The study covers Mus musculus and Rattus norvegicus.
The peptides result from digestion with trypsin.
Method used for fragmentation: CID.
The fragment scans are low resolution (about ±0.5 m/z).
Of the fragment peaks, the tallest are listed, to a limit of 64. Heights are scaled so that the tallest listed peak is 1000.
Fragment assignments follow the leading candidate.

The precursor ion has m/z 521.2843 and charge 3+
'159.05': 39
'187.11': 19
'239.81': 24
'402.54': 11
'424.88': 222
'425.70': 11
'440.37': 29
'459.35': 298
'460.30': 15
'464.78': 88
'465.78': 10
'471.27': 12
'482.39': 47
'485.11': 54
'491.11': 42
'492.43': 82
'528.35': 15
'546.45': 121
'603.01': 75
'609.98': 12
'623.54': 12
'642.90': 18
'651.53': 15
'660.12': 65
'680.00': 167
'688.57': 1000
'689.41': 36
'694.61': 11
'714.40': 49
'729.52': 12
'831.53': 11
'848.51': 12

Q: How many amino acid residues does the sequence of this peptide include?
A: The peptide is 13 residues long.

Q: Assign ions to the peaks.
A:
mz,ion
239.81,y_3++ +FRR
848.51,y_6 +IQE
424.88,y_6++
482.39,y_7++ +D
546.45,y_8++ +K
603.01,y_9++ +I
660.12,y_10++ +N
440.37,y_10+++
688.57,y_11++ +G
459.35,y_11+++
492.43,y_12+++ +V
714.40,b_7
159.05,a_2

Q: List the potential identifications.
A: SVGNIKDIQEFRR, 0.99

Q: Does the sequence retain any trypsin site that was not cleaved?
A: It contains 2, located after K6 and R12.

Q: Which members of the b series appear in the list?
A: b7.